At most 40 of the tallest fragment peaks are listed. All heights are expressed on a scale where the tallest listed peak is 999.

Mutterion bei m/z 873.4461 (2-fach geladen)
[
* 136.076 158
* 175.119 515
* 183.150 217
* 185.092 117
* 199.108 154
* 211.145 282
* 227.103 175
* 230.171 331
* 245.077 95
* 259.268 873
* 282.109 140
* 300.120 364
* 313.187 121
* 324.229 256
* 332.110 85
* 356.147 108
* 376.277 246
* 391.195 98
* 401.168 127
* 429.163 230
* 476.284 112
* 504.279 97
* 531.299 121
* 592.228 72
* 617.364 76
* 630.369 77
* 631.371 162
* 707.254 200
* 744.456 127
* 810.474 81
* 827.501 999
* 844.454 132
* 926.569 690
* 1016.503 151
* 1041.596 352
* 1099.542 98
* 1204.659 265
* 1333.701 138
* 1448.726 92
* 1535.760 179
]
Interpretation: LPSDEYDVPLLITDR (very high)
Mods: none
Chemical formula: C78H124N18O27
Monoisotopic mass: 1744.8883 Da
Species: Bacillus subtilis
Neutral mass: 1744.878 Da
Order not fixed by the main ion series: L1-P2, P9-L10, T13-D14
Peak labels: [(136.076, "imm Y"), (175.119, "y1"), (183.150, "a2"), (185.092, "PS internal"), (211.145, "b2"), (245.077, "DE internal"), (282.109, "PSD-H2O internal"), (300.120, "PSD internal"), (324.229, "PLL internal"), (332.110, "SDE internal"), (391.195, "y3"), (429.163, "PSDE internal"), (504.279, "y4"), (592.228, "PSDEY internal"), (617.364, "y5"), (707.254, "PSDEYD internal"), (810.474, "y7-NH3"), (827.501, "y7"), (926.569, "y8"), (1041.596, "y9"), (1204.659, "y10"), (1333.701, "y11"), (1448.726, "y12"), (1535.760, "y13")]

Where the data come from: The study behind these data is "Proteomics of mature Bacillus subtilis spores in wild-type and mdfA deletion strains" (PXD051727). The sample originates from Bacillus subtilis PY79. Digestion of the proteins employed trypsin. The mass spectrometer was Orbitrap Fusion.